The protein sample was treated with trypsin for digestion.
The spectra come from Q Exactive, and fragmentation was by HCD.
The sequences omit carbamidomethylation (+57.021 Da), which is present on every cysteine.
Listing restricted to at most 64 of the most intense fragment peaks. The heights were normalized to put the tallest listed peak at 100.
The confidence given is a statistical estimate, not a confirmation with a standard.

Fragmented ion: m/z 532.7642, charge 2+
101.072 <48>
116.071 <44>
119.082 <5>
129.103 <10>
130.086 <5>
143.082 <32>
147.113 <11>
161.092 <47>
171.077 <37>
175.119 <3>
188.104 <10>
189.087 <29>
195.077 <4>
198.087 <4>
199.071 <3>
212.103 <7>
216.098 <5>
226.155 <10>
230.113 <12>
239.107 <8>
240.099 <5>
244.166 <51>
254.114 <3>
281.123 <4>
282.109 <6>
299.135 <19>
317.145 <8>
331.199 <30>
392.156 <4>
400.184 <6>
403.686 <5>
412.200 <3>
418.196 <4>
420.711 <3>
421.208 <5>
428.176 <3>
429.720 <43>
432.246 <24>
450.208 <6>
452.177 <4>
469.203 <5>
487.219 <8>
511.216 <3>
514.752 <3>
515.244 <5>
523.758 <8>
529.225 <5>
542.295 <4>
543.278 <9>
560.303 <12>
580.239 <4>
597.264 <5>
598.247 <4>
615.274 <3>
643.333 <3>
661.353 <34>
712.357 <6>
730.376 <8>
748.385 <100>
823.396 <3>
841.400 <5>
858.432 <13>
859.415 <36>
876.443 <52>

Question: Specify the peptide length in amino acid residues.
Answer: The peptide is 10 residues long.

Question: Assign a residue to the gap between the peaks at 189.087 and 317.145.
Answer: The residue mass of glutamine (Q) is 128.059, which matches the gap of 128.058.

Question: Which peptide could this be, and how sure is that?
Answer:
- STQSTQTSPK (prob. 99%)

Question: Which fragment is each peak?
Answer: imm Q (101.072), y1-H2O (129.103), y1-NH3 (130.086), y1 (147.113), a2 (161.092), b2-H2O (171.077), internal QS-CO (188.104), b2 (189.087), internal QS-H2O (198.087), internal TQ-H2O (212.103), internal QS (216.098), y2-H2O (226.155), internal TQ (230.113), y2 (244.166), b3-H2O (299.135), b3 (317.145), y3 (331.199), internal TQST (418.196), y8-H2O++ (429.720), y4 (432.246), b5-H2O (487.219), precursor-H2O++ (523.758), y5-H2O (542.295), y5-NH3 (543.278), y5 (560.303), b6-H2O (615.274), y6 (661.353), y7-H2O (730.376), y7 (748.385), y8-H2O (858.432), y8-NH3 (859.415), y8 (876.443)